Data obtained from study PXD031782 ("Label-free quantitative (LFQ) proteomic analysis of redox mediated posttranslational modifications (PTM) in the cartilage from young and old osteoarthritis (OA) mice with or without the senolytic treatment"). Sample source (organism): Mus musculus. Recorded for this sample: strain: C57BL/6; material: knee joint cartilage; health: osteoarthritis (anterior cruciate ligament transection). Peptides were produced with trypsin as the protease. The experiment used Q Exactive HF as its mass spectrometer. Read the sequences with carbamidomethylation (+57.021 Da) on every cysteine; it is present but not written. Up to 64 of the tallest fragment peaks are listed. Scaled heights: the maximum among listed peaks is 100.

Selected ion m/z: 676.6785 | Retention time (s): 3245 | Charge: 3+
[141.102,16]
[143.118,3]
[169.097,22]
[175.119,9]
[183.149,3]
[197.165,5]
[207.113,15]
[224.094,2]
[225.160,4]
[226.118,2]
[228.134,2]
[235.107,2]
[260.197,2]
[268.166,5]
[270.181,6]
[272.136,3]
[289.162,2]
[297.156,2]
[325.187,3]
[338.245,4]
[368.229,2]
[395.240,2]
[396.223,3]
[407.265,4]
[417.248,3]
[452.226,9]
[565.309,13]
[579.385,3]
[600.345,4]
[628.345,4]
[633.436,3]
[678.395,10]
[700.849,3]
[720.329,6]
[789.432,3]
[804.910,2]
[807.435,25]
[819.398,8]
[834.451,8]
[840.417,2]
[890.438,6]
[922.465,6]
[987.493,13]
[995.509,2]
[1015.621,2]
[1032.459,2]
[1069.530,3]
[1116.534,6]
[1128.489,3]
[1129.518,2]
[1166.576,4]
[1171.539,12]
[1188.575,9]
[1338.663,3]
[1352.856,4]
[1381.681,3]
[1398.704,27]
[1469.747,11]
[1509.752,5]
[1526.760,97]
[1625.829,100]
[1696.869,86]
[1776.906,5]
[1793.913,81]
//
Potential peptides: not identified